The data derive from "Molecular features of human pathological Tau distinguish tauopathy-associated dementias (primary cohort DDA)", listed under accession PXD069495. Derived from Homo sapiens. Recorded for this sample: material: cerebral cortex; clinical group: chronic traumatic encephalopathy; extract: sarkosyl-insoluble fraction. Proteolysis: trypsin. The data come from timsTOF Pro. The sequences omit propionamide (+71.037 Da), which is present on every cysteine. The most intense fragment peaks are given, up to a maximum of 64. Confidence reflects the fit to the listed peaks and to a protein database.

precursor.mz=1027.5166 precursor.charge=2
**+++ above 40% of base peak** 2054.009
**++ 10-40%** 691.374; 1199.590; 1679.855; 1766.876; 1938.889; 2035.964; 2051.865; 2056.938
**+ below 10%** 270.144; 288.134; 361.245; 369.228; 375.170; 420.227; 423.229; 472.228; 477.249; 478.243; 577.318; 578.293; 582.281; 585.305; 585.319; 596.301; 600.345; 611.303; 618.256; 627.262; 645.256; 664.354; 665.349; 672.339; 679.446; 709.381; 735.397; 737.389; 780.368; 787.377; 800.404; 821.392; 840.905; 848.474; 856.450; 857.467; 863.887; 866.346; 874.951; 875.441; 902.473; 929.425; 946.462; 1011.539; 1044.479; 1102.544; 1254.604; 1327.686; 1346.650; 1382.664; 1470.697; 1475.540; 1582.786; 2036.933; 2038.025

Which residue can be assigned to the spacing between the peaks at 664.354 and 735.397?
Subtraction gives 71.043, which matches the residue mass of alanine (A) (71.037).

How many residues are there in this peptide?
Its length is 19 residues.

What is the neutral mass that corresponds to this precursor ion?
First m/z − 1.00728, then × 2: 2053.019 Da.

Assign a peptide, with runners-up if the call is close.
1. ICSPLSGANEYIASTDTLK (prob. 99%)

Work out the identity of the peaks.
precursor+ 2054.009 | y16+ 1679.855 | y17+ 1766.876 | y7+ 735.397 | y8+ 848.474 | y9+ 1011.539 | b3+ 375.170 | y13+ 1382.664 | y5+ 577.318 | b5+ 585.305 | b6+ 672.339 | y6+ 664.354 | b8+ 800.404 | y17-H2O++ 874.951 | y15+ 1582.786 | y17-NH3++ 875.441 | b4+ 472.228 | y3+ 361.245 | y11+ 1254.604 | b2+ 288.134

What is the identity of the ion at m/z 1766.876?
The ion at m/z 1766.876 is y17+, corresponding to the last 17 residues (SPLSGANEYIASTDTLK), charge 1+.

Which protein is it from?
Ribosomal protein S6 kinase delta-1 (RPS6KC1, Q96S38), residues 821 to 839.

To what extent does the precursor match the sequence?
Calculation gives m/z 1027.5092, hence an error of +7.2 ppm.